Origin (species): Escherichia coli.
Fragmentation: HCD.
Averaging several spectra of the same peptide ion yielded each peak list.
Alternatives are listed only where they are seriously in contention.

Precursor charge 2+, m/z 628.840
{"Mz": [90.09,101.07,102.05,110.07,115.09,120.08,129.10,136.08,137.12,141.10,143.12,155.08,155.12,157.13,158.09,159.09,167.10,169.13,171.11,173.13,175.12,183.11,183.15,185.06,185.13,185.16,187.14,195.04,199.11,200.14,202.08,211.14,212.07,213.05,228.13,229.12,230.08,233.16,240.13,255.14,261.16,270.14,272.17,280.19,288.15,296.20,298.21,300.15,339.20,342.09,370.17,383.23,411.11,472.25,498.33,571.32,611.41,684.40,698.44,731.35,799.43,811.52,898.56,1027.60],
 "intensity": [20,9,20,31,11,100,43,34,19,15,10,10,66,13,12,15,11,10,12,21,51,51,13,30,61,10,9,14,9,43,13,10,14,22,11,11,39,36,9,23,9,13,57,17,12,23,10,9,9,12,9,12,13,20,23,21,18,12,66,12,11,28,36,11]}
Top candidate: DNESLSLSILR(+10.01)
Reliability: secure, 99%
Alternative assignments: n/a
Molecular formula: C46[13C]6H91N11[15N]4O20
Calculated monoisotopic mass: 1255.6647 Da
Explained intensity: 28%
Cleavages seen: 8 of 10
Species: Escherichia coli
Order not shown by the fragments: D1-N2, S8-I9
Interpreted peaks: 185.13: y1; 298.21: y2; 498.33: y4; 611.41: y5; 698.44: y6; 811.52: y7; 898.56: y8; 1027.60: y9; 230.08: b2; 212.07: b2-H2O; 213.05: b2-NH3; 342.09: b3-NH3; 202.08: a2; 270.14: internal-SLS-H2O; 288.15: internal-SLS; 102.05: immonium E